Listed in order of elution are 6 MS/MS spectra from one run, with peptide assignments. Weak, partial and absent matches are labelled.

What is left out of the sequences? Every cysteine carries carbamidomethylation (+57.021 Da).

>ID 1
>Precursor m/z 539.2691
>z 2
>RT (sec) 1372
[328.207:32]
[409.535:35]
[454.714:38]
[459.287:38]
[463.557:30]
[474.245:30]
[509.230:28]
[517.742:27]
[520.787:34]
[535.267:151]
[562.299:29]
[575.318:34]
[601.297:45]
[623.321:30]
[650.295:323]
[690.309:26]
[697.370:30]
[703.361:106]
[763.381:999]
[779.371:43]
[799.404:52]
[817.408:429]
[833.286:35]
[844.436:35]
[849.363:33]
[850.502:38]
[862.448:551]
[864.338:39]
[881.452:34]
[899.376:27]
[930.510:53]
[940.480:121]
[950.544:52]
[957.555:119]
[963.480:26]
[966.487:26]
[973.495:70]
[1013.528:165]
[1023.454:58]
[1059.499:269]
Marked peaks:
y4	535.267
y5	650.295
y6	763.381
y7-H2O	844.436
y7	862.448
Candidate: NTVLDCLSR (prob. 95%)
Mods: only the fixed ones; Mass error: -4.4 ppm; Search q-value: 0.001

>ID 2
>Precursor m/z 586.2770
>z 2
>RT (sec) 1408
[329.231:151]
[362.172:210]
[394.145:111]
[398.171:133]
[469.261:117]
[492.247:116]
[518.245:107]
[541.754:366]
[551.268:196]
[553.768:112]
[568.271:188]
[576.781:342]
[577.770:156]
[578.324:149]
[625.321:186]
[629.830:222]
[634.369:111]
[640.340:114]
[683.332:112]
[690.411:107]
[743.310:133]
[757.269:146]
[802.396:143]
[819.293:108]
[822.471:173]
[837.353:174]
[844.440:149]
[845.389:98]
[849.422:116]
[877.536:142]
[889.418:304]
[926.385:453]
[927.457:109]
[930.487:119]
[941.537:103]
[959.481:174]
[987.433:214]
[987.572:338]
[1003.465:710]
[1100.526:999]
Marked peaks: nothing assigned
Candidate: no confident match

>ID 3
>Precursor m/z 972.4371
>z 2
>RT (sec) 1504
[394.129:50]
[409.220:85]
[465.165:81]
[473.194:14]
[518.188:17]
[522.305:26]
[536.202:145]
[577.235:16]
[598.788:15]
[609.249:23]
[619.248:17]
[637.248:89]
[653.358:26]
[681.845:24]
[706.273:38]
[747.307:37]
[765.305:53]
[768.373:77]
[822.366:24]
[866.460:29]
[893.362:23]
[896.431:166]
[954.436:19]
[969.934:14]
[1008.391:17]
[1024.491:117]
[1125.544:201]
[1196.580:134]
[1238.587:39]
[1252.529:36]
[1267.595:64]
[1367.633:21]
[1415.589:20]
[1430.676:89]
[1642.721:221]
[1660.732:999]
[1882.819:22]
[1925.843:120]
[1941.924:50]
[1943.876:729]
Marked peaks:
b5	577.235
b6	706.273
y8	866.460
y12	1238.587
y13	1367.633
Candidate: MTTNEEGDAEGSLGEIYK (prob. 60%); alternatively anything else (prob. 40%)

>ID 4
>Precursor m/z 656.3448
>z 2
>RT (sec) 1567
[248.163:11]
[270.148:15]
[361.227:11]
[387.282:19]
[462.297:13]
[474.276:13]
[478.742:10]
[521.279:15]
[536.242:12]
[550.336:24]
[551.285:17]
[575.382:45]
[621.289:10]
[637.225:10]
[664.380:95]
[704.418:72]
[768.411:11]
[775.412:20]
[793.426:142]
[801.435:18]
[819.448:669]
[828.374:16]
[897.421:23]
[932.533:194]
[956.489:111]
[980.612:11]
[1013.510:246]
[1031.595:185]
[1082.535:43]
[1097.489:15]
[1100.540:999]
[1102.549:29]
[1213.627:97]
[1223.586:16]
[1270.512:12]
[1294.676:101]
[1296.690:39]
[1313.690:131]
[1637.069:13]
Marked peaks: nothing assigned
Candidate: no reliable match

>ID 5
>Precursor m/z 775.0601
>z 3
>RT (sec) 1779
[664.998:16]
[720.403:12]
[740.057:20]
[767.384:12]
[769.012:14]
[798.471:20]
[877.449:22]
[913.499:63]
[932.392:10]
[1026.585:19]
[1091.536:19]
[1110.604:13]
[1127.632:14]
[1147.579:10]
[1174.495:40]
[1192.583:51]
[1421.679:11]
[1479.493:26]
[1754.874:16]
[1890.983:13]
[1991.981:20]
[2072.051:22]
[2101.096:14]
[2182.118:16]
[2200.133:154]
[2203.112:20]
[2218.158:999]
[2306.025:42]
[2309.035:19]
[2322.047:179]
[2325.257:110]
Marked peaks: nothing assigned
Candidate: no confident match

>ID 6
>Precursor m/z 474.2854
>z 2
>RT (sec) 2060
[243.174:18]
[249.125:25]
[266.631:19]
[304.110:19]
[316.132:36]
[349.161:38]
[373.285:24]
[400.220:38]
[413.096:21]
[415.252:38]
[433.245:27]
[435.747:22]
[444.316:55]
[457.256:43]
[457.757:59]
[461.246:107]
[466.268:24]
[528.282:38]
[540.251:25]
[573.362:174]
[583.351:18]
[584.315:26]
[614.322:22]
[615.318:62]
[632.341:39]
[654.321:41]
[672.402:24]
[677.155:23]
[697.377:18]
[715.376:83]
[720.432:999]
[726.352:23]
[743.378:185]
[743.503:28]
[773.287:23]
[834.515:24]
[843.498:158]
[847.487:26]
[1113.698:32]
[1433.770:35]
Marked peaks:
y2-NH3	243.174
y3	373.285
y4	444.316
y5	573.362
y6	720.432
Candidate: NIFEAILK (prob. 75%); alternatively anything else (prob. 25%)

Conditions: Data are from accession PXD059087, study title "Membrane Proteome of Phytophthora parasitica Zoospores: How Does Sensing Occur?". Biological source: Phytophthora nicotianae. The study asks which membrane proteins of Phytophthora parasitica zoospores could mediate environmental sensing, and whether they are polarized between flagella and cell body. Flagella and cell bodies were separated by vortexing, enriched for membrane proteins, gel-fractionated into bands and analysed by label-free LC-MS/MS in four biological replicates per fraction. Cleavage enzyme: trypsin. Instrument used: timsTOF Pro.